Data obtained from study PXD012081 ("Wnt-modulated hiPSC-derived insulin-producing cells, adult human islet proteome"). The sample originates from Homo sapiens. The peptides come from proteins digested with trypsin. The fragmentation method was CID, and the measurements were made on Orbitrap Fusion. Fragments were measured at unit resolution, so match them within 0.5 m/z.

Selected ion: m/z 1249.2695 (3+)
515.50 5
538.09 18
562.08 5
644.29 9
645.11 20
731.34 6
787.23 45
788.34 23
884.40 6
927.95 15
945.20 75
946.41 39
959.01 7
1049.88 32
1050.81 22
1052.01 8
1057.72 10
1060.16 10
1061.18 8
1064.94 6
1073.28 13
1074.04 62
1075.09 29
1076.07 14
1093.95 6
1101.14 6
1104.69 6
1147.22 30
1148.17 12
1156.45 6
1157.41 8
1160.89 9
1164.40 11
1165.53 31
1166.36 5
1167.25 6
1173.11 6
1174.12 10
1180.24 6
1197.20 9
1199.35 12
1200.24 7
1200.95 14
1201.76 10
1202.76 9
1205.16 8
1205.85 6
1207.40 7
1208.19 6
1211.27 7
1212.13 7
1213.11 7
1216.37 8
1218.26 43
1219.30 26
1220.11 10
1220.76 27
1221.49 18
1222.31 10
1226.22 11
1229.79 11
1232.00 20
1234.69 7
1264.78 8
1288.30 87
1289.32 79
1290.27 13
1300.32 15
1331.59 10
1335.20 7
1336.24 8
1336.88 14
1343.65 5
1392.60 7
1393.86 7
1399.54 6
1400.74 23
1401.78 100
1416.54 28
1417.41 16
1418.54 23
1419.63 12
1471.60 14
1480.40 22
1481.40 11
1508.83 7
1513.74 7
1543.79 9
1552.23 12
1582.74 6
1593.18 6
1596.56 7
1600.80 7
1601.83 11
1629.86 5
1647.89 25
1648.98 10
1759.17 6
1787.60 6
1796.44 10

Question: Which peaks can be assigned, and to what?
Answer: 562.08 y3 | 787.23 y5 | 788.34 y5 isotope | 945.20 y7 | 959.01 b6 | 1049.88 b17^2 | 1060.16 y8 | 1073.28 y19^2 | 1147.22 y9 | 1148.17 y9 isotope | 1164.40 b19^2 | 1165.53 y21^2 | 1173.11 b8 | 1218.26 y10 | 1219.30 y10 isotope | 1229.79 y22^2 | 1264.78 b21^2 | 1288.30 b9 | 1289.32 b9 isotope | 1300.32 b22^2 | 1331.59 y11 | 1336.88 y24^2 | 1343.65 b23^2 | 1393.86 y25^2 | 1400.74 b24^2 | 1416.54 b10 | 1417.41 b10 isotope | 1418.54 y12 | 1419.63 y12 isotope | 1480.40 b26^2

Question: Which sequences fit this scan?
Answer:
1) [TMT6plex]-REESPMDVDQPSPSAQDTQSIASDGTPQGEK[TMT6plex] (prob. 0.99)